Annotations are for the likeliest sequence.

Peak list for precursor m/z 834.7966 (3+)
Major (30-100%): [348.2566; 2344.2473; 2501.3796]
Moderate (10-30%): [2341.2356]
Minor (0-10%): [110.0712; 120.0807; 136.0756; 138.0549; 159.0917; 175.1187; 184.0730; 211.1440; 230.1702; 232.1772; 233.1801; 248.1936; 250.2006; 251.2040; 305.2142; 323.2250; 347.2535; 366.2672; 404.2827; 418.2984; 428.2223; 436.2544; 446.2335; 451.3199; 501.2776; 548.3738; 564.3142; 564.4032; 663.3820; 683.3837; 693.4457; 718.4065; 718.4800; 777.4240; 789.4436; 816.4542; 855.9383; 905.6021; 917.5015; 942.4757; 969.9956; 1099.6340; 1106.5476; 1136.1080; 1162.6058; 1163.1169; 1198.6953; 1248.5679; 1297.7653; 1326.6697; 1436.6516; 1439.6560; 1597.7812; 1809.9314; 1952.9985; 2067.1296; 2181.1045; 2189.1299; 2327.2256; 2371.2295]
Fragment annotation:
451.32	y1
564.40	y2
693.45	y3
905.60	y5
1099.63	y7
1198.70	y8
1297.77	y9
2067.13	y16
436.25	b1
564.31	b2
663.38	b3
777.42	b4
1106.55	b7
1597.78	b12
1809.93	b14
305.21	cleaved tag
Suggested sequence: [+304.2071]-MQVNAEEVVVGDLVEIK[+304.2071] plus a sodium ion in place of a proton (+21.982 Da), site not determined
Confidence in the match: possible, 40%
Other possibilities: none close
Precursor neutral mass: 2501.368 Da

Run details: Taxon: Rattus norvegicus. Sample details: material: hippocampus; time: aged (70 weeks old at start); tmt mix: ethanol gavage and water gavage rats; fraction: 21. Proteolysis was carried out with trypsin. Instrument of acquisition: Q Exactive HF.